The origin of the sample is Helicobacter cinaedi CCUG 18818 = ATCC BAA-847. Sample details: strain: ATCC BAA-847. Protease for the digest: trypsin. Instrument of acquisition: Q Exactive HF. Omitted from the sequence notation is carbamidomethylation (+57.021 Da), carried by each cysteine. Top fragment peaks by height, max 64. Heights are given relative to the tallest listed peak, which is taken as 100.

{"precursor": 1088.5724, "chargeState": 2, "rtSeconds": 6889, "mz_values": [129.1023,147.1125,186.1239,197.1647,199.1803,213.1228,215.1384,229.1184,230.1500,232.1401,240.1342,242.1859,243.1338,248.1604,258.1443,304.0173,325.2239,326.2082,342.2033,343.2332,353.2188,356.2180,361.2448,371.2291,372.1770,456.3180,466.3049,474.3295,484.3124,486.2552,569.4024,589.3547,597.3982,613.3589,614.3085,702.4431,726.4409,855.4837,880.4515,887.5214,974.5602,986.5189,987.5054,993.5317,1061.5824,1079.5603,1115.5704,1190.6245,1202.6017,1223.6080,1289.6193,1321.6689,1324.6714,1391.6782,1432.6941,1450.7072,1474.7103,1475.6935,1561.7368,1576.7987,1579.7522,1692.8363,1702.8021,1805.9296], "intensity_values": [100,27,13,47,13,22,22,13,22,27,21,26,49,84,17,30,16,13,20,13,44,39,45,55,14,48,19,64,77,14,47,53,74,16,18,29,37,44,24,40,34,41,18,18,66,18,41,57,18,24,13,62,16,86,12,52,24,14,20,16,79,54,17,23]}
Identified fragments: 129.1023 y1-H2O, 147.1125 y1, 215.1384 internal-LT, 229.1184 internal-ID, 230.1500 y2-H2O, 242.1859 b2, 243.1338 internal-LE, 248.1604 y2, 342.2033 internal-IDL, 343.2332 a3, 353.2188 b3-H2O, 356.2180 internal-LEI, 361.2448 y3, 371.2291 b3, 372.1770 internal-IEE, 456.3180 y4-H2O, 466.3049 b4-H2O, 474.3295 y4, 484.3124 b4, 569.4024 a5, 589.3547 y5, 597.3982 b5, 702.4431 y6, 726.4409 b6, 855.4837 b7, 887.5214 y8, 974.5602 y9, 986.5189 b8, 1061.5824 y10, 1079.5603 prec-H2O 2+, 1115.5704 b9, 1190.6245 y11, 1202.6017 b10, 1289.6193 b11, 1321.6689 y12, 1432.6941 y13-H2O, 1450.7072 y13, 1474.7103 b13, 1561.7368 y14-H2O, 1579.7522 y14, 1692.8363 y15, 1702.8021 b15, 1805.9296 y16
Proposed sequence: KLEIIEEMESSGQIDLLTK
P(correct): 99%
Mods: none | Calculated monoisotopic mass: 2175.1345 Da | Mass error: -1.9 ppm | Share of listed intensity explained: 78% | Cleavages seen: 16 of 18 | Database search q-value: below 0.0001 | From protein: Small ribosomal subunit protein uS2 (rpsB, A0AAI8QG63) | Position in protein: 111-129 | Taxon: Helicobacter cinaedi | Observed mass: 2175.130 Da | Order not fixed by the main ion series: K1-L2, G12-Q13